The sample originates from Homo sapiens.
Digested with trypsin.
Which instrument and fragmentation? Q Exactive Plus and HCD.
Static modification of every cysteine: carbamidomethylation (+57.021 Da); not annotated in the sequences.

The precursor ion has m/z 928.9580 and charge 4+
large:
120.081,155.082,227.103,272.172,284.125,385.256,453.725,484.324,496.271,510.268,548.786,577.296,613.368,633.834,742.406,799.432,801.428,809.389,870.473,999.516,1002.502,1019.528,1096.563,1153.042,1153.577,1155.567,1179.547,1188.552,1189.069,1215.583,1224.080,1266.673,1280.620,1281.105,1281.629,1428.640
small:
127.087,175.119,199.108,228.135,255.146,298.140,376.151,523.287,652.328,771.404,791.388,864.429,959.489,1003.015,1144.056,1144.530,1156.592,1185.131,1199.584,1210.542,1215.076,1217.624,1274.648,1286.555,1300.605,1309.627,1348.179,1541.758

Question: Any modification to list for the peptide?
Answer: No, none to report.

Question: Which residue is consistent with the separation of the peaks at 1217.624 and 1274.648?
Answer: The separation is 57.024, consistent with glycine (G) at residue mass 57.021.

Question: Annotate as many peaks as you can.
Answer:
175.119	y1 +R
272.172	y2 +P
385.256	y3 +L
484.324	y4 +V
613.368	y5 +E
742.406	y6 +E
799.432	y7 +G
870.473	y8 +A
999.516	y9 +E
1096.563	y10 +P
548.786	y10++
1153.577	y11 +G
577.296	y11++
1266.673	y12 +L
633.834	y12++
809.389	b7
453.725	b8++ +P
1019.528	b9 +L
510.268	b9++
1217.624	b11 +PT
1274.648	b12 +G
771.404	b15++ +PGL
864.429	b17++ +EG
1002.502	b19++ +FE
1153.042	b22++ +EDG
1188.552	b23++ +A
1224.080	b24++ +A
1280.620	b25++ +L
255.146	y2-NH3
791.388	b7-H2O
1144.530	b22-NH3++
1179.547	b23-H2O++
1215.076	b24-H2O++
1300.605	b26-NH3++
127.087	GP-CO internal
155.082	GP internal
199.108	PT internal
227.103	PE internal
284.125	GPE internal
298.140	PEA internal
523.287	PTGPGL internal
120.081	immonium F
1215.583	b24-H2O++ 13C

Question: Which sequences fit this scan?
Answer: LSQQHSQPLPTGPGLEGFEEDGAALGPEAGEEVLPR [firm, 99%]

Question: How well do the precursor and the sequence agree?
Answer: Theory gives m/z 928.9577; the error is then +0.3 ppm.

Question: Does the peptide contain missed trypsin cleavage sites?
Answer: It has none.

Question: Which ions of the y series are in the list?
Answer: y1, y2, y3, y4, y5, y6, y7, y8, y9, y10, y11 and y12.

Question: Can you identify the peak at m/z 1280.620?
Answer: The ion b25++ accounts for m/z 1280.620: the first 25 residues (LSQQHSQPLPTGPGLEGFEEDGAAL), charge 2+.